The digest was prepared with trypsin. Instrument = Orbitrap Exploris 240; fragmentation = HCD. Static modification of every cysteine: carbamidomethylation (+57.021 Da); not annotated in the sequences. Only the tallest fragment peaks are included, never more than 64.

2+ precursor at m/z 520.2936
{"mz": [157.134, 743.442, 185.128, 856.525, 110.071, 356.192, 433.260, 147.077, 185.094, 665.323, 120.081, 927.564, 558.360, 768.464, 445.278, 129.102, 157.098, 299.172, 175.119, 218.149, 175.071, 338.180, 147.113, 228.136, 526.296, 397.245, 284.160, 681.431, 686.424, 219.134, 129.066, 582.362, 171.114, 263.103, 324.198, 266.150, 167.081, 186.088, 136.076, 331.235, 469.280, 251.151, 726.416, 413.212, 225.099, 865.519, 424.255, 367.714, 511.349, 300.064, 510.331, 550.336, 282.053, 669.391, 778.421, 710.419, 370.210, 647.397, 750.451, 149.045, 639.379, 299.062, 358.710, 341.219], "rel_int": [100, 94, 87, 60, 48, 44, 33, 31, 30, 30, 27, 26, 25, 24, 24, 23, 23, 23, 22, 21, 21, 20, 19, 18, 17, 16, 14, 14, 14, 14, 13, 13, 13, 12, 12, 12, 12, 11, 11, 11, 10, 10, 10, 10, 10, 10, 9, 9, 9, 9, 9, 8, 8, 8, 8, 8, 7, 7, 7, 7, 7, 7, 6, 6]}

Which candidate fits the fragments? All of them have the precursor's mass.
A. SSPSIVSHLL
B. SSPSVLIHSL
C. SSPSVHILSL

The answer is B, SSPSVLIHSL. Count the b and y ions that match: 7 for A, 10 for B and 8 for C.

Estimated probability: 99%
Identified fragments:
  110.071 imm. H
  356.192 y3
  433.260 y8++
  147.077 a2
  768.464 y7
  175.071 b2
  338.180 y3-H2O
  397.245 int. PSVL
  284.160 int. PSV
  681.431 y6
  219.134 y2
  582.362 y5
  266.150 int. PSV-H2O
  469.280 y4
  865.519 y8
  424.255 y8-H2O++
  510.331 int. PSVLI
  750.451 y7-H2O
  341.219 y6++